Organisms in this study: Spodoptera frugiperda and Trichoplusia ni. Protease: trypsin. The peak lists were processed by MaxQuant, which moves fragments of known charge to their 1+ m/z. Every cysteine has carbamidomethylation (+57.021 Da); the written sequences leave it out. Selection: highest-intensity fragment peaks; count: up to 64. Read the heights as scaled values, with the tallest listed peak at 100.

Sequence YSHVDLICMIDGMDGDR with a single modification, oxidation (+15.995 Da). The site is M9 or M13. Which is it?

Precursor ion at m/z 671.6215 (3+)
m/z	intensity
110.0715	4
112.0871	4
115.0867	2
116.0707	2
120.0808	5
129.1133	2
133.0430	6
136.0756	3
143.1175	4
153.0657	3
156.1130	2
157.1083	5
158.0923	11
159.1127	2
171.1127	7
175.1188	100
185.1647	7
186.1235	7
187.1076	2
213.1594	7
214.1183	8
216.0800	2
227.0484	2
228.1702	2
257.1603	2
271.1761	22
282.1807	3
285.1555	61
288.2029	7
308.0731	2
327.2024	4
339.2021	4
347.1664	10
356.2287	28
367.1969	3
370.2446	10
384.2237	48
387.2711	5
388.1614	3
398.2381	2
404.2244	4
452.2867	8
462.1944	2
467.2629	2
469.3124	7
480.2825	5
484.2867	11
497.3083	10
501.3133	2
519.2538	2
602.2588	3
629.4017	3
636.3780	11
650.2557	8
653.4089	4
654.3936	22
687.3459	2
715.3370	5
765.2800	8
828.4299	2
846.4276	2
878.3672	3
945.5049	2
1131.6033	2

The peptide is YSHVDLICM(+15.99)IDGMDGDR; the site is M9. y6 at 650.2557, y7 at 765.2800 and y8 at 878.3672 can be matched with the modification on M9, but not with it on M13.

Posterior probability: 99%
Labelled peaks: immonium H 110.0715, immonium R-17 112.0871, immonium R 129.1133, immonium C(cam) 133.0430, immonium Y 136.0756, y1-18 157.1083, y1-17 158.0923, y1 175.1188, y3 347.1664, b3 388.1614, y4 462.1944, b5 602.2588, y6 650.2557, a6 687.3459, b6 715.3370, y7 765.2800, b7 828.4299, y8 878.3672